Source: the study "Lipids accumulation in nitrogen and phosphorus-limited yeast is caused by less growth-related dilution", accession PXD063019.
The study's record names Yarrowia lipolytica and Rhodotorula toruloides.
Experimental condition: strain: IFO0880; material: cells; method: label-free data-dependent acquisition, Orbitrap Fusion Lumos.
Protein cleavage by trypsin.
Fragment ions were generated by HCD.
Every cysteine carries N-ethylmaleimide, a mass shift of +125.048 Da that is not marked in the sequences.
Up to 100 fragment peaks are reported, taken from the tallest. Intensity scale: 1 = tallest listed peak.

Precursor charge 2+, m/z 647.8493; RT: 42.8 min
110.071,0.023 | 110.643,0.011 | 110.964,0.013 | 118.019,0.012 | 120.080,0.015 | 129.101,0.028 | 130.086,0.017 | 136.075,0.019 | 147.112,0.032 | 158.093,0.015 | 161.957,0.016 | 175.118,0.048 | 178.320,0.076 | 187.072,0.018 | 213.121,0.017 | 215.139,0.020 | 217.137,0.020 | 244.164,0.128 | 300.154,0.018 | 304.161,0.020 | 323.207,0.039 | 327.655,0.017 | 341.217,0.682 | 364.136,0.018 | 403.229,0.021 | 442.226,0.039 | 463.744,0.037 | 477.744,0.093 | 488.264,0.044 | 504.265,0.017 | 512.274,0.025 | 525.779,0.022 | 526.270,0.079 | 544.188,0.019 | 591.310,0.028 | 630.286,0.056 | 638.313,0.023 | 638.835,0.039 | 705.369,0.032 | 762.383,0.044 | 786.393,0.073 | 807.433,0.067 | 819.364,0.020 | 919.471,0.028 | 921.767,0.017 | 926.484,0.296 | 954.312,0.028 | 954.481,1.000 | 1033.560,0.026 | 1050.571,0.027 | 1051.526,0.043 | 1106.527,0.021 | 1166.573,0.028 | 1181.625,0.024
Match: IMSRPSGGPAPPK (confidence 99%)
Modified residues: none
Theoretical neutral mass: 1293.6863 Da
Precursor error: -1.8 ppm
Intensity explained: 76%
Cleavages seen: 8 of 12
Neutral mass: 1293.684 Da
Order not shown by the fragments: S3-R4, P5-G8
Ions assigned: y1-H2O at 129.10 | y1-NH3 at 130.09 | y1 at 147.11 | a2 at 217.14 | y2 at 244.16 | y3-H2O at 323.21 | y3 at 341.22 | b9++ at 442.23 | b10++ at 477.74 | b4 at 488.26 | b11++ at 526.27 | y12++ at 591.31 | p-H2O++ at 638.84 | b8 at 786.39 | y9 at 807.43 | a10 at 926.48 | b10 at 954.48 | y11 at 1050.57 | b11 at 1051.53